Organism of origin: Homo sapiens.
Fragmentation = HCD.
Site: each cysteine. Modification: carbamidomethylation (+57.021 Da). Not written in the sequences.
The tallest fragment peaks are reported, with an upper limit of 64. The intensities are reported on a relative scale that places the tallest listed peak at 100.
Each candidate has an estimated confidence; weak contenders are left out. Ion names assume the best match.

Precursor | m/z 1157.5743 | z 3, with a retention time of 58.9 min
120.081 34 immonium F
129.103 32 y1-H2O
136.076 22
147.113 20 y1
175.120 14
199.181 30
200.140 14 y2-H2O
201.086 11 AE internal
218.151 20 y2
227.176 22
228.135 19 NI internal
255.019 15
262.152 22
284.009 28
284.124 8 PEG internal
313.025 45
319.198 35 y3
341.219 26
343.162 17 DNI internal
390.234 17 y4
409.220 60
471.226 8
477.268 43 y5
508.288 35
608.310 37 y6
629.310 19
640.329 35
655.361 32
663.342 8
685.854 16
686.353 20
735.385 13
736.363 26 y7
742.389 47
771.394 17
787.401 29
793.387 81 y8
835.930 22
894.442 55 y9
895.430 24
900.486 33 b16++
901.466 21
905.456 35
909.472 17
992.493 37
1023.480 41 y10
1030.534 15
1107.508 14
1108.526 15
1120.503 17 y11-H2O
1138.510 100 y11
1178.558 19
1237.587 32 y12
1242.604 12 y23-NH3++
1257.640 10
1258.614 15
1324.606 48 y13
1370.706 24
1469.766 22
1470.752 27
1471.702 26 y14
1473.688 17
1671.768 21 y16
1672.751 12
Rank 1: MAKKDPEGLFLQDNIVAEFSVDETGQMSATAK
Estimated confidence: 90%
Lower-ranked matches: none found
Mass error: +7.6 ppm; Intensity explained: 47%; Backbone bonds with an ion: 15 of 31; Protein's organism: Homo sapiens; Observed mass: 3469.701 Da